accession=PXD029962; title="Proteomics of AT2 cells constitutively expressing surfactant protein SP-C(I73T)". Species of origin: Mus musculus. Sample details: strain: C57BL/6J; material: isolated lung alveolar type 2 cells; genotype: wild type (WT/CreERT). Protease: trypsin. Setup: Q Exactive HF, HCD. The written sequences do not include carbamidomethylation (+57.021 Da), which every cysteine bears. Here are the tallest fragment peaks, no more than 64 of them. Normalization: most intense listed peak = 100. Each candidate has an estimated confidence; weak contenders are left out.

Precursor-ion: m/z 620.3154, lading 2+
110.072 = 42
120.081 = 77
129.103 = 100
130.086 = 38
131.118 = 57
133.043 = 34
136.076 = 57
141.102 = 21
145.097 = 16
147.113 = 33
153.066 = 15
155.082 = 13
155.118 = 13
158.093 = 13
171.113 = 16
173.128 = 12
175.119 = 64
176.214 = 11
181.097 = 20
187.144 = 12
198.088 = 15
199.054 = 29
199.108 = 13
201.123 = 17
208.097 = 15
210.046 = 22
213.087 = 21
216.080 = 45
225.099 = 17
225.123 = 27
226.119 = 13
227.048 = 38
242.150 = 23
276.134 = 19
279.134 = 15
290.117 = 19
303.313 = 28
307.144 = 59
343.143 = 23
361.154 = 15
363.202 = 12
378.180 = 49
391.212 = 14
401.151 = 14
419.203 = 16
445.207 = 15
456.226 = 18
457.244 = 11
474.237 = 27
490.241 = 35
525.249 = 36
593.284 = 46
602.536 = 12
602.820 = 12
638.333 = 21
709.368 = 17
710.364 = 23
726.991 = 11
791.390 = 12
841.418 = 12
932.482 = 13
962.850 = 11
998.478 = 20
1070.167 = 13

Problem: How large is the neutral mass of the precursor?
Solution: 1238.616 Da, calculated as (m/z − 1.00728) × 2.

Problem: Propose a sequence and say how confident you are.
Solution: LQSAMALFACK, probability 99%

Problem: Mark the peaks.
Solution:
m/z 147.113: y1
m/z 307.144: y2
m/z 378.180: y3
m/z 525.249: y4
m/z 638.333: y5
m/z 709.368: y6
m/z 456.226: y8++
m/z 998.478: y9
m/z 242.150: b2
m/z 129.103: y1-H2O
m/z 130.086: y1-NH3
m/z 290.117: y2-NH3
m/z 361.154: y3-NH3
m/z 225.123: b2-NH3
m/z 120.081: Imm-F
m/z 133.043: Imm-C(cam)

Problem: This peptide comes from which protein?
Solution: Cytoplasmic dynein 2 heavy chain 1 (Dync2h1, Q45VK7), residues 3685 to 3695.

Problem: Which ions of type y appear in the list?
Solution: y1, y2, y3, y4, y5, y6, y8 and y9.